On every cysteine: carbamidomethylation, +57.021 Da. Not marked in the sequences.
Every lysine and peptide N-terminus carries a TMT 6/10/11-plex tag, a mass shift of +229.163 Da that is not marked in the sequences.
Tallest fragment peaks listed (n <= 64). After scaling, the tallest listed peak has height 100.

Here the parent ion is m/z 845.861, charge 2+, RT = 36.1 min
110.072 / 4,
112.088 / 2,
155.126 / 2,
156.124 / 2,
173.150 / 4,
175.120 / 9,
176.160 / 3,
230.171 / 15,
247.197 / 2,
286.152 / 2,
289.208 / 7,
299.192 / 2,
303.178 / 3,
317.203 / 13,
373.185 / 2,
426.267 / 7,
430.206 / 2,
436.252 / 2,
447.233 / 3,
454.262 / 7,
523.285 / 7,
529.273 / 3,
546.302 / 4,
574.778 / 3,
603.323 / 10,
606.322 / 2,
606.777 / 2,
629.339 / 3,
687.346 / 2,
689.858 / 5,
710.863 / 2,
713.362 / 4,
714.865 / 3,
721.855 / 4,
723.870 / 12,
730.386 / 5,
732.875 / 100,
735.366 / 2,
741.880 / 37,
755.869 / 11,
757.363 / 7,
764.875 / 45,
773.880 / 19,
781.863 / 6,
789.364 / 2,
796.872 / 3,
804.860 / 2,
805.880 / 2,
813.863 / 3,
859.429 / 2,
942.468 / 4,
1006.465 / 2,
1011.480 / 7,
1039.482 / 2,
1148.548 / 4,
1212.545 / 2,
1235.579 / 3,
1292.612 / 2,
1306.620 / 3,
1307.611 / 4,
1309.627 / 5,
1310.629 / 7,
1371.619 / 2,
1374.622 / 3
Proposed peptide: SHS(ph)M(ox)ETM(ox)VGSQR, probable, 85% or SHSM(ox)ET(ph)M(ox)VGSQR, outside chance, 10%
PTMs: phosphorylation on S3, oxidation on M4 and oxidation on M7
Molecular formula: C60[13C]4H109N19[15N]O27PS2
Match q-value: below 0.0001
Observed mass: 1689.707 Da
Residues the ladder does not order: S3-M7, G9-S10
Peak labels (top candidate): 175.120: y1, 303.178: y2, 447.233: y4, 546.302: y5, 317.203: b1, 454.262: b2, 286.152: y2-NH3, 373.185: y3-NH3, 430.206: y4-NH3, 529.273: y5-NH3, 629.339: y6-CH4SO, 730.386: y7-CH4SO, 859.429: y8-CH4SO, 1006.465: y9-CH4SO, 436.252: b2-H2O, 523.285: b3-H3PO4, 289.208: a1, 426.267: a2, 796.872: parent-H3PO4++, 813.863: parent-CH4SO++, 110.072: imm. H, 112.088: imm. R-NH3, 230.171: tag ion

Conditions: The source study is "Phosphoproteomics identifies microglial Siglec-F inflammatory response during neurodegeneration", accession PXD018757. Organism(s): Mus musculus. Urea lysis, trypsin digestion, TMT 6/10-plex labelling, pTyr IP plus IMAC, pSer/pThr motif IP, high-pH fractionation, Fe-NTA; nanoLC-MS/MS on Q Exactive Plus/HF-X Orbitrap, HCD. Experimental condition: method: TMT labelled, phosphopeptide enrichment, LC-MS/MS. Proteins were subjected to digestion with trypsin. Fragmentation | HCD.